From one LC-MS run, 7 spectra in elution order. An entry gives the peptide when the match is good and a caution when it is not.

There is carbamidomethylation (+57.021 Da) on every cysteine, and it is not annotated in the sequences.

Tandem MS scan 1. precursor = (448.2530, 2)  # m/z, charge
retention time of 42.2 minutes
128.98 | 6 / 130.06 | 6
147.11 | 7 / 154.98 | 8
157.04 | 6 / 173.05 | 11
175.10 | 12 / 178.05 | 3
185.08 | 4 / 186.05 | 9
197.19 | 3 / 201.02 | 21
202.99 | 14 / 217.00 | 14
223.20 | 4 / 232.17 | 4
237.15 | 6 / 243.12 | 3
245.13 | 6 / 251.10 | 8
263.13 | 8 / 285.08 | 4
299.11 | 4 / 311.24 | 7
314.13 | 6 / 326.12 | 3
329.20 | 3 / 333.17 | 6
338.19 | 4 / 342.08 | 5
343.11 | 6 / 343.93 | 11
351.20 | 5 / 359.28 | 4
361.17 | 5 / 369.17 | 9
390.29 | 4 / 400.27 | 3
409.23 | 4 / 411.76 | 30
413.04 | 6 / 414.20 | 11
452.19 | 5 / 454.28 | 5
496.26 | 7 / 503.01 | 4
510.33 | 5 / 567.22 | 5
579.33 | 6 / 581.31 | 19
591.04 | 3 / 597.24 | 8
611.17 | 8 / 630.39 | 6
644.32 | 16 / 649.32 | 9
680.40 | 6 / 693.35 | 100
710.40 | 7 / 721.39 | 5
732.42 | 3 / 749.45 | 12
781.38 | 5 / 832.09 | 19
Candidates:
- TTNGYVLK (prob. 0.55)
Assignments: y1-NH3 (130.06), y1 (147.11), a2 (175.10), b2-H2O (185.08), b2 (202.99), y2-NH3 (243.12), b3-H2O (299.11), y3 (359.28), y5 (579.33), y6 (693.35), b7-NH3 (732.42), b7 (749.45)

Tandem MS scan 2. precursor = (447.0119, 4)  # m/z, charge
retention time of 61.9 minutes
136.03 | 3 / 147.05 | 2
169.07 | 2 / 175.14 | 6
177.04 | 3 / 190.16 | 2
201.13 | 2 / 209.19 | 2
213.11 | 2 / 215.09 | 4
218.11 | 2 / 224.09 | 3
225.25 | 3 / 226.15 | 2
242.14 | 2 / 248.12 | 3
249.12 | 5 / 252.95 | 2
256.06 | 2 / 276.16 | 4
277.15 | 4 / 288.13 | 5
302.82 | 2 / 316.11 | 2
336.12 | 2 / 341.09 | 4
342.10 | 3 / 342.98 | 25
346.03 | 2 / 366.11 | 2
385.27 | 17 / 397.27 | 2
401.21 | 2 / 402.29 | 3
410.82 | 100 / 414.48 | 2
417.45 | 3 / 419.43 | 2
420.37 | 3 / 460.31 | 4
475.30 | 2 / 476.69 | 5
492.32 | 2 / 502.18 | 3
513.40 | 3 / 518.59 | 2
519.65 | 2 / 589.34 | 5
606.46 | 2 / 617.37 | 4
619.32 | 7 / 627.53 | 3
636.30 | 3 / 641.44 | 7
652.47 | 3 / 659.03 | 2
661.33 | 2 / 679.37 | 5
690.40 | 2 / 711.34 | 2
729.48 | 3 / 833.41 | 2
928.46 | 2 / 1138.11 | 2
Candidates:
- HVTHESAALVLNKPLR (prob. 0.99)
Mods: none
Calculated mass: 1784.0057 Da
Stretches of unproven order: H1-H4, E5-A8, V10-L11
Assignments: y1 (175.14), a2 (209.19), y2 (288.13), y3 (385.27), b8++ (417.45), y7++ (420.37), b4 (475.30), y4 (513.40), y5 (627.53), b8 (833.41)

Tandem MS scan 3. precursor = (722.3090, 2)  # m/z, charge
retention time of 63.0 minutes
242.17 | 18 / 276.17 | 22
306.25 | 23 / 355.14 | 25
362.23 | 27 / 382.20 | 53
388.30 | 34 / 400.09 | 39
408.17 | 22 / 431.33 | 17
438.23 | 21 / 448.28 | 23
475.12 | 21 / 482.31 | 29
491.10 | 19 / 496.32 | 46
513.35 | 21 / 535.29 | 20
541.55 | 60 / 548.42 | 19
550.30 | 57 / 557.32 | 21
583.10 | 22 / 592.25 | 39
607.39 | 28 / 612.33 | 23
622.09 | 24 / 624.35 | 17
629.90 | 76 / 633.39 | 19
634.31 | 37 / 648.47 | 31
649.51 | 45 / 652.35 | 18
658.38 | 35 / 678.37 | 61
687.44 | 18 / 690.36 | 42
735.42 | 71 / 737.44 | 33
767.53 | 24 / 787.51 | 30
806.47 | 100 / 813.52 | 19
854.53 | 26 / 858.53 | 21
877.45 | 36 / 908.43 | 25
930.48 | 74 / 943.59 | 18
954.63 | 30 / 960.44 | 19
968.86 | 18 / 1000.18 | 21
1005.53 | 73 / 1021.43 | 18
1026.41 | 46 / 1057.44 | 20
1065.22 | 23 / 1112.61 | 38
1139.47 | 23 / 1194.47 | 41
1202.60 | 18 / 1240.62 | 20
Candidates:
- GEACGDSCGYVIR (prob. 0.85)
Mods: only the fixed ones
Calculated mass: 1442.5918 Da
Stretches of unproven order: G1-C4, V11-R13
Assignments: b4-H2O (400.09), b5 (475.12), y4 (550.30), y5 (607.39), y6 (767.53), y7 (854.53), y9 (1026.41), b10 (1057.44)

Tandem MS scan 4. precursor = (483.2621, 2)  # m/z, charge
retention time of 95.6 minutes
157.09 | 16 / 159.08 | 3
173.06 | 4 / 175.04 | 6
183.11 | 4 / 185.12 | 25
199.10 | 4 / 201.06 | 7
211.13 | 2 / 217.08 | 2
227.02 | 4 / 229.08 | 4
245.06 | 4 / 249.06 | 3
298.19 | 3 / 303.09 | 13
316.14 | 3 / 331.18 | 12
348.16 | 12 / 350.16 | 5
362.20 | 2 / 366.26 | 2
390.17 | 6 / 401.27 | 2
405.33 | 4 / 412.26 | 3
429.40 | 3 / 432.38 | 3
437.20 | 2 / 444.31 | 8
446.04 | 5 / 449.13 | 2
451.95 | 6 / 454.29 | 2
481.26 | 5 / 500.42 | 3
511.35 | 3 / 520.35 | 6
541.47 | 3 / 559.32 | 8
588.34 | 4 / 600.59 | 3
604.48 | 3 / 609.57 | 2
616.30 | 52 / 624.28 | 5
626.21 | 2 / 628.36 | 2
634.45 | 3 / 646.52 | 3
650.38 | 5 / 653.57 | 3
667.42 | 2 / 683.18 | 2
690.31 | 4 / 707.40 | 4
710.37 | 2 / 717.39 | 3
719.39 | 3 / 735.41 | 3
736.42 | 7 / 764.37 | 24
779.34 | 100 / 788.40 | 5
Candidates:
- VSYVAEAAR (prob. 0.45)
Assignments: y1-H2O (157.09), a2 (159.08), y1 (175.04), y2-NH3 (229.08), b3 (350.16), b4 (449.13), y6 (616.30), y7 (779.34)

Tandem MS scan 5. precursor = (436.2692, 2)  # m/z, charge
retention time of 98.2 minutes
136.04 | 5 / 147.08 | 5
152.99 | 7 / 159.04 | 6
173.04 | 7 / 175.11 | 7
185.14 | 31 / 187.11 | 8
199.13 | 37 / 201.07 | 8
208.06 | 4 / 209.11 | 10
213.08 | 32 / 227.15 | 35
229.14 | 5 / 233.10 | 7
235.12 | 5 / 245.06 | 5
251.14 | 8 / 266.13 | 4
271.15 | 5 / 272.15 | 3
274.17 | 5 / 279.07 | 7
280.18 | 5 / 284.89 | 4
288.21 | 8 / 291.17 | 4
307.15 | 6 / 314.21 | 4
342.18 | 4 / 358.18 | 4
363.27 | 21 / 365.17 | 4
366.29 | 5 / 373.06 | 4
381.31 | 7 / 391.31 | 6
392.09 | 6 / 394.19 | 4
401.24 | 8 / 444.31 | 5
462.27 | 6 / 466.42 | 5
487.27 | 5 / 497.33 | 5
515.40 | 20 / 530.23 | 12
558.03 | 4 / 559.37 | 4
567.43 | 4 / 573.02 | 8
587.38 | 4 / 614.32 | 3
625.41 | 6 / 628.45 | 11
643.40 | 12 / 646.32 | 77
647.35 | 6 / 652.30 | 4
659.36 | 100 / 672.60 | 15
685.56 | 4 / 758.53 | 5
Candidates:
- LVEELLR (prob. 0.90)
Mods: none
Calculated mass: 870.5175 Da
Stretches of unproven order: L1-V2
Assignments: y1 (175.11), a2 (185.14), b2 (213.08), y2-NH3 (271.15), y2 (288.21), a3 (314.21), b3 (342.18), y3 (401.24), y4 (530.23), y5 (659.36)

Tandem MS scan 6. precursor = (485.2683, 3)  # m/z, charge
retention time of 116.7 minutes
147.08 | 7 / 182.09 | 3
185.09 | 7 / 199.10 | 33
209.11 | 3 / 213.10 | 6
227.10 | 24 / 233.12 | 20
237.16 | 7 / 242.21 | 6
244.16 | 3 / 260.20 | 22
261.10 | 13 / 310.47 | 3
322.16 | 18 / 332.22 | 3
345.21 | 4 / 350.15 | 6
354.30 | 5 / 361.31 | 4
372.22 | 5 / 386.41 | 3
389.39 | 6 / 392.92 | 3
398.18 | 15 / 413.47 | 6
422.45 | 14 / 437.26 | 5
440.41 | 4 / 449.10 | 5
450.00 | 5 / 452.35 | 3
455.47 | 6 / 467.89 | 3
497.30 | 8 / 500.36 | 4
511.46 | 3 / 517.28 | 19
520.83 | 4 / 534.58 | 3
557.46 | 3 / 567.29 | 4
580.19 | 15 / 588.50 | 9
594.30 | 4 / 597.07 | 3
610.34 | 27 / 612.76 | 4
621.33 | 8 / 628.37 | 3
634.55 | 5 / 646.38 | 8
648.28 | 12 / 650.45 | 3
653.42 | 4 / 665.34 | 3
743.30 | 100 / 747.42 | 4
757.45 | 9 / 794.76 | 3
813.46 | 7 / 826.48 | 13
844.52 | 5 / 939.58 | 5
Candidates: not identified

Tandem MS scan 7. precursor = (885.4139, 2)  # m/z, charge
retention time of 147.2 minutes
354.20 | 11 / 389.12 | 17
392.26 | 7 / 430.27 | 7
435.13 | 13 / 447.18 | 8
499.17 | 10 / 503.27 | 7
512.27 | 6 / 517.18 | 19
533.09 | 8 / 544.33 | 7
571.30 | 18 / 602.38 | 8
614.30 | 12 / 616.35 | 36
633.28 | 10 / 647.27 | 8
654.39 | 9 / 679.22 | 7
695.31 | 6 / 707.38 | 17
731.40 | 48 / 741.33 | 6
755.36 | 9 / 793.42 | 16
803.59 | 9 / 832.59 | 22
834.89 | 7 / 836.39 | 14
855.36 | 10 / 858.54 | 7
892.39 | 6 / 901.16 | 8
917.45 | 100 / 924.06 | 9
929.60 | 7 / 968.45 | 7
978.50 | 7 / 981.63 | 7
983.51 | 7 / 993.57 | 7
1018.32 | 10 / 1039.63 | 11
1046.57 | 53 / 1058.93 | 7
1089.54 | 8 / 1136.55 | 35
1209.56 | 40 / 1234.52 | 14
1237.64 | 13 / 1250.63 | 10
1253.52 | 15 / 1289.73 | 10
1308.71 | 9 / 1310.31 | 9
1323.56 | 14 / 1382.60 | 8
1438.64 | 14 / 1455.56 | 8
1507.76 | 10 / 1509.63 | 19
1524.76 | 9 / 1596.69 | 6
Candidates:
- LDAYGNPFVEMQTER (prob. 0.85)
Mods: none
Calculated mass: 1768.8090 Da
Stretches of unproven order: L1-Y4, E10-M11, Q12-R15
Assignments: b5-NH3 (503.27), b6-H2O (616.35), y5-NH3 (647.27), y11++ (654.39), b7 (731.40), y6 (793.42), y7 (892.39), y8 (1039.63), b10-NH3 (1089.54), y9 (1136.55), b11 (1237.64), y10 (1250.63), y11-H2O (1289.73), y13-NH3 (1524.76)

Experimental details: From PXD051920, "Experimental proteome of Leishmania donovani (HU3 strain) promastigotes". Derived from Leishmania donovani. The sample: strain: HU3; material: promastigote cells; time: mid-logarithmic growth phase; medium: RPMI with 10% fetal bovine serum and hemin. Digestion: trypsin. Run on LTQ Orbitrap Velos. MS2 resolution: low (0.5 m/z tolerance).